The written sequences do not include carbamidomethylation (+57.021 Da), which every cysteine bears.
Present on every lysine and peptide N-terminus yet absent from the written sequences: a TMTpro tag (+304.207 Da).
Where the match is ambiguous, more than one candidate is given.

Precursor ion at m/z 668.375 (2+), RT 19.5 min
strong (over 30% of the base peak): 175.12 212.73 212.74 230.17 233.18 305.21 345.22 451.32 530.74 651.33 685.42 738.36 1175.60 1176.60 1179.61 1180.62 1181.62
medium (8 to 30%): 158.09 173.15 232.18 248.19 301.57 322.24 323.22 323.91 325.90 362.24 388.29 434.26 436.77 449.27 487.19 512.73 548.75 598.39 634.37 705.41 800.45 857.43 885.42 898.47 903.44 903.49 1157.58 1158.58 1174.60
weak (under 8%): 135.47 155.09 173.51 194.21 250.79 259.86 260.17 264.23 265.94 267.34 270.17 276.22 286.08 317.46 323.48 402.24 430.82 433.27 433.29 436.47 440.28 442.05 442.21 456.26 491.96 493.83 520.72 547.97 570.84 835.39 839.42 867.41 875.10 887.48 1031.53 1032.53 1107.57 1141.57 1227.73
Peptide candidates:
1) GSSDSFK: secure
Modified residues: only the fixed ones
Molecular formula: C46[13C]14H96N10[15N]4O19
Calculated mass: 1334.7327 Da
Intensity explained: 25%
Backbone bonds with an ion: 6 of 6
Residues whose order the peaks leave open: none
Labelled peaks: y1 at 451.32 | b4 at 651.33 | y3 at 685.42 | intact tag at 305.21 | b5 at 738.36 | b2 at 449.27 | b1 at 362.24 | y2 at 598.39 | a6 at 857.43 | b6 at 885.42 | y4 at 800.45 | y5 at 887.48 | b6-H2O at 867.41

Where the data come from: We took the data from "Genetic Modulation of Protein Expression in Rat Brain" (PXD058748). Sample: Rattus norvegicus. Sample details: material: whole brain. Proteolytic enzyme: trypsin. The fragmentation method was HCD, and the measurements were made on Orbitrap Fusion.